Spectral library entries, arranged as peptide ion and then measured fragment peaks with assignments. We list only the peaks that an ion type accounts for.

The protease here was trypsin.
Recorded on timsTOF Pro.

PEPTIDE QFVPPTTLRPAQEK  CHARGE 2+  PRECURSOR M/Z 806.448
[
248.138/2 <a2+>
276.133/5 <b2+>
357.191/4 <b3-H2O+>
358.174/2 <b3-NH3+>
375.202/10 <b3+>
572.301/1 <y5+>
610.338/2 <y11-H2O++>
728.406/1 <y6+>
797.933/7 <prec-NH3++>
942.545/1 <y8+>
1140.633/13 <y10+>
1219.667/2 <y11-H2O+>
1237.686/100 <y11+>
1336.755/2 <b12+>
1611.881/15 <prec+>
]
Confidence: confident, 99%

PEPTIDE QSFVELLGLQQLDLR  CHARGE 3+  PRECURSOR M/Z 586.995
[
288.198/38 <y2+>
335.169/8 <a3+>
363.160/11 <b3+>
376.185/14 <internal FVE>
463.217/21 <internal SFVE>
470.259/8 <internal QLDL>
516.315/45 <y4+>
563.283/24 <a5+>
591.275/28 <b5+>
626.356/9 <y5-H2O+>
627.340/13 <y5-NH3+>
644.371/100 <y5+>
686.346/49 <b6-H2O+>
704.357/40 <b6+>
755.399/50 <y6-NH3+>
772.431/68 <y6+>
885.510/8 <y7+>
925.510/24 <y8-NH3+>
942.534/46 <y8+>
1055.620/10 <y9+>
]
Confidence: confident, 99%

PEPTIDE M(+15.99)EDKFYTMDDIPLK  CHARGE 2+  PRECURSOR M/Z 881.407
[
357.247/8 <y3+>
392.116/2 <b3+>
470.331/5 <y4+>
520.207/2 <b4+>
585.359/2 <y5+>
646.740/2 <b10++>
694.285/2 <b11-H2O++>
831.427/2 <y7+>
932.474/2 <y8+>
1095.528/3 <y9+>
1242.605/3 <y10+>
1292.478/2 <b10+>
1405.580/2 <b11+>
1761.802/100 <prec+>
]
Confidence: confident, 99%

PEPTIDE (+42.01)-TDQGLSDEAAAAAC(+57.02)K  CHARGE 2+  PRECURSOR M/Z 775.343
[
244.092/6 <internal DQ>
259.095/4 <b2+>
301.112/7 <internal DQG>
307.142/20 <y2+>
378.180/15 <y3+>
387.157/4 <b3+>
426.161/13 <b4-H2O+>
427.147/11 <b4-NH3+>
444.170/86 <b4+>
449.217/30 <y4+>
497.220/7 <y10++>
520.252/31 <y5+>
540.223/4 <b5-NH3+>
557.257/7 <b5+>
591.293/17 <y6+>
626.279/4 <b6-H2O+>
644.287/10 <b6+>
662.330/20 <y7+>
741.309/8 <b7-H2O+>
791.370/25 <y8+>
888.371/5 <b8+>
906.398/47 <y9+>
975.419/9 <y10-H2O+>
993.427/100 <y10+>
1106.521/14 <y11+>
1163.538/16 <y12+>
1274.570/9 <y13-NH3+>
]
Confidence: confident, 99%